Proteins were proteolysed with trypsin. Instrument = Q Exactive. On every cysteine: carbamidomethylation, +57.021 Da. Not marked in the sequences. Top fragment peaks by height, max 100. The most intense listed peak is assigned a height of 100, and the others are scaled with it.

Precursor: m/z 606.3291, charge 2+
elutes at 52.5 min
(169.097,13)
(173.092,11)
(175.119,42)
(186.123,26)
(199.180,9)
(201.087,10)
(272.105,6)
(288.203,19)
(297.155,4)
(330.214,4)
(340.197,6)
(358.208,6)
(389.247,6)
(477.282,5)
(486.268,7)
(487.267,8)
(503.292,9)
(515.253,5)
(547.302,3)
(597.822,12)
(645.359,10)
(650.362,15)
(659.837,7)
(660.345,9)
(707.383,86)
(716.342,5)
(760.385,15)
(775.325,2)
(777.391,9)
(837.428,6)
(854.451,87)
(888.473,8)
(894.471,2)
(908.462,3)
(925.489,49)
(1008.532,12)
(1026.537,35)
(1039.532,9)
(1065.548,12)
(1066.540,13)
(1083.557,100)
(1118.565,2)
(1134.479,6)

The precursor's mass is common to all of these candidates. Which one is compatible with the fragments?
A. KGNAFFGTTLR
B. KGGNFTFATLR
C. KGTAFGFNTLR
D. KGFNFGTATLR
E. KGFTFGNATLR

Choice C, KGTAFGFNTLR. b and y ions matched to peaks: 6 for A, 6 for B, 12 for C, 6 for D and 6 for E.

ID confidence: 99%
Peak identities: 169.097 (b_2-NH3), 173.092 (int TA), 175.119 (y_1), 186.123 (b_2), 288.203 (y_2), 330.214 (a_4), 340.197 (b_4-H2O), 358.208 (b_4), 389.247 (y_3), 486.268 (y_4-NH3), 487.267 (b_5-H2O), 503.292 (y_4), 597.822 (precursor-NH3^2), 650.362 (y_5), 707.383 (y_6), 837.428 (y_7-NH3), 854.451 (y_7), 908.462 (y_8-NH3), 925.489 (y_8), 1008.532 (y_9-H2O), 1026.537 (y_9), 1065.548 (y_10-H2O), 1066.540 (y_10-NH3), 1083.557 (y_10)